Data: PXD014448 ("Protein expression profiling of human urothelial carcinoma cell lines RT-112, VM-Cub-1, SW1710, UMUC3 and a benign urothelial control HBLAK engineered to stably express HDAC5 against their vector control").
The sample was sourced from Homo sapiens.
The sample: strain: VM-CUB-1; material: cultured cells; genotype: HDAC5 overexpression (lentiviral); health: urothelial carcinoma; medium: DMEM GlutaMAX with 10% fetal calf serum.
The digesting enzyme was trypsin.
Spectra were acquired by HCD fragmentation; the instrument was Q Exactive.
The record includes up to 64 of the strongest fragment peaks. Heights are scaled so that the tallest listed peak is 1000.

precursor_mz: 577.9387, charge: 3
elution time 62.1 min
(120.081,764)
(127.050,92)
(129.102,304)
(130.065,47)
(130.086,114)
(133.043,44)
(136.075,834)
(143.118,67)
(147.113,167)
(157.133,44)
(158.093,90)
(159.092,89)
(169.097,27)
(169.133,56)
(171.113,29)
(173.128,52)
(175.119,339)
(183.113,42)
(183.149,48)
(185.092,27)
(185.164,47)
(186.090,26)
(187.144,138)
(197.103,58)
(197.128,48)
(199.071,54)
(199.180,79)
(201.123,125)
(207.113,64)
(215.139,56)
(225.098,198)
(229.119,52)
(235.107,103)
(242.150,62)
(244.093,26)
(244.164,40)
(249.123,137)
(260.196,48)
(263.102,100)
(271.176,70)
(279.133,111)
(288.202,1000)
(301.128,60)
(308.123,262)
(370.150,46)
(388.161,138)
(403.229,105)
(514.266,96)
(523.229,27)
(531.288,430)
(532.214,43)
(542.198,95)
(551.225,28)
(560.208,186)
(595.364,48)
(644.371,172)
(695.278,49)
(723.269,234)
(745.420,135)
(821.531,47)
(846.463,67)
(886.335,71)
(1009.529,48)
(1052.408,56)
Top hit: [+57.0215]-DYSHYYTTIQDLR [moderate, 65%] / DYSH[+57.0215]YYTTIQDLR [very weak, 5%]
These differ only in where the modification sits.
What each peak is for the first candidate: {"y1": 175.119, "y2": 288.202, "y3": 403.229, "y4": 531.288, "y5": 644.371, "y6": 745.420, "y7": 846.463, "y8": 1009.529, "b4": 560.208, "b5": 723.269, "b6": 886.335, "y1-NH3": 158.093, "y2-NH3": 271.176, "y4-NH3": 514.266, "b4-H2O": 542.198, "a2": 308.123, "a4": 532.214, "a5": 695.278, "internal-TI-CO": 187.144, "internal-SH-CO": 197.103, "internal-TI-H2O": 197.128, "internal-DL-CO": 201.123, "internal-TI": 215.139, "internal-SH": 225.098, "internal-DL": 229.119, "internal-IQ": 242.150, "internal-QD": 244.093, "internal-HY": 301.128, "internal-YSH-H2O": 370.150, "internal-YSH": 388.161, "internal-YSHY": 551.225, "imm. Y": 136.075}